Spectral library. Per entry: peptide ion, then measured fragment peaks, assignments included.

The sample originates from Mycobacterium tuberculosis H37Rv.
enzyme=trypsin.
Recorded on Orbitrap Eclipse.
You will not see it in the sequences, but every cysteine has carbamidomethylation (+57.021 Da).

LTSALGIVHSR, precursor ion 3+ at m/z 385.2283
  668.3841/100 "y6"
  498.2790/50 "y4"
  399.2101/31 "y3"
  187.1438/27 "a2"
  781.4677/26 "y7"
  175.1186/26 "y1"
  142.1225/22
  242.1134/19 "internal-TSA-H2O"
  611.3630/17 "y5"
  171.0761/17 "internal-TS-H2O"
  262.1510/17 "y2"
  215.1385/16 "b2"
  131.0811/16 "internal-SA-CO"
  152.1067/13
  334.6957/13 "y6 2+"
  110.0709/12 "imm. H"
  382.1838/12 "y3-NH3"
  199.1800/12
  143.1177/11 "internal-LG-CO"
  852.5048/11 "y8"
  157.1332/10
  284.1972/10 "internal-LGI"
  225.0429/9
  651.3572/9 "y6-NH3"
  237.1346/9 "internal-VH"
  133.0644/8
  159.0757/8 "internal-SA"
  197.1280/8 "b2-H2O"
  161.0918/8 "internal-TS-CO"
  173.1283/8
  391.2372/8 "y7 2+"
  505.2974/7
  200.1082/7 "y3 2+"
  125.1072/7
  407.2397/6 "internal-GIVH"
  221.0839/6
  249.6427/6 "y4 2+"
  253.0652/6
  169.1332/6
  235.0547/6
  189.0867/5 "internal-TS"
  225.0977/5 "internal-HS"
  481.2558/5 "y4-NH3"
  260.1239/5 "internal-TSA"
  156.0653/5
  171.1128/4 "internal-LG"
  120.0807/4
  196.1079/4
  131.0701/4
  223.1168/4
  329.1842/4 "internal-SALG"
  159.0226/4
  306.1853/4 "y5 2+"
  127.0499/4
  764.4455/4 "y7-NH3"
  249.0696/4
  504.2922/4
  668.5139/3
  198.0867/3
  173.0925/3
  374.2137/3
  394.2121/3
  298.0504/3
  339.1792/3
Confidence in the match: near certain, 99%

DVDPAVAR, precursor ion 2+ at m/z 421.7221
  513.3146/100 "y5"
  187.1078/98 "a2"
  416.2620/21 "y4"
  175.1191/18 "y1"
  628.3410/16 "y6"
  169.0970/13 "internal-PA"
  257.1610/12 "y5 2+"
  215.1028/12 "b2"
  173.1285/10
  345.2246/8 "y3"
  129.1021/8
  185.1649/8
  142.0864/7
  127.0865/7
  284.1245/6 "internal-DPA"
  246.1567/6 "y2"
  268.1661/6 "internal-PAV"
  110.0713/6
  472.2517/5
  136.0757/5
  141.1023/4 "internal-PA-CO"
  229.1299/4 "y2-NH3"
  439.8434/4
  630.3571/4
  297.1564/4
  171.1131/4 "internal-AV"
  181.6610/4
  496.2938/3
  143.1181/3 "internal-AV-CO"
  185.0914/3 "internal-DP-CO"
  211.0096/3
  460.2510/3
  672.3683/3
  743.4180/3
  213.1608/3
  339.2017/3 "internal-PAVA"
  610.3326/3 "y6-H2O"
  328.1978/3 "y3-NH3"
  389.2146/3
  372.1917/3
  272.1712/2
  559.3170/2
  255.1447/2
  158.0926/2 "y1-NH3"
  147.1124/2
  210.0269/2
  512.2478/2
  599.3826/2
  495.3055/2
  112.0756/2
  258.1451/2
  175.1353/2
  611.3146/2 "y6-NH3"
  187.0929/2
  130.0864/2
  394.2171/2
  149.0701/2
  115.0867/2
  173.1434/2
  497.2823/2
  573.2963/2
  213.0866/2 "internal-DP"
  330.1325/2 "b3"
  112.0874/2 "imm. R-NH3"
Confidence in the match: near certain, 99%